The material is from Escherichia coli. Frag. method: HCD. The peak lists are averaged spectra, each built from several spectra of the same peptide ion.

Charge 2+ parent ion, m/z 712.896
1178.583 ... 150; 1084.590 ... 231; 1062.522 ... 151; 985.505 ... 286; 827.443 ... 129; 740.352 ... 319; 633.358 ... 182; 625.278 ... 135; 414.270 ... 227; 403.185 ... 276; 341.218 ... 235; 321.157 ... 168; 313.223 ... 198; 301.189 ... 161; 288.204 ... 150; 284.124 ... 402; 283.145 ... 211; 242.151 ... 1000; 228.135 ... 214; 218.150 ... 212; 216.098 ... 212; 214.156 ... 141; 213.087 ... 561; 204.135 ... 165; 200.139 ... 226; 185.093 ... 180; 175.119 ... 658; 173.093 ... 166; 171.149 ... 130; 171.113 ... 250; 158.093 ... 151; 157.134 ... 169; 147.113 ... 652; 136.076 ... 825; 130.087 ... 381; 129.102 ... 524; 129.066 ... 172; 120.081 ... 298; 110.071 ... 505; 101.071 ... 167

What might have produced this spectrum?
AGIVVSAGHSNATLK [secure]

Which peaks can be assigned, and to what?
101.07 = a2, 110.07 = immonium H, 129.07 = b2, 129.10 = y1-H2O, 130.09 = y1-NH3, 147.11 = y1, 214.16 = a3, 216.10 = internal SAG, 242.15 = b3, 313.22 = a4, 341.22 = b4, 414.27 = y4-H2O, 633.36 = y6, 827.44 = y8, 985.51 = y10

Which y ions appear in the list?
y1, y6, y8 and y10.

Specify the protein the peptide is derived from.
N-acetylglucosamine-6-phosphate deacetylase (nagA, P0AF18), residues 187 to 201.

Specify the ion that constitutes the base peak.
Ion b3 is the peak at m/z 242.151: the first 3 residues (AGI), charge 1+.

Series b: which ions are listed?
b2, b3 and b4.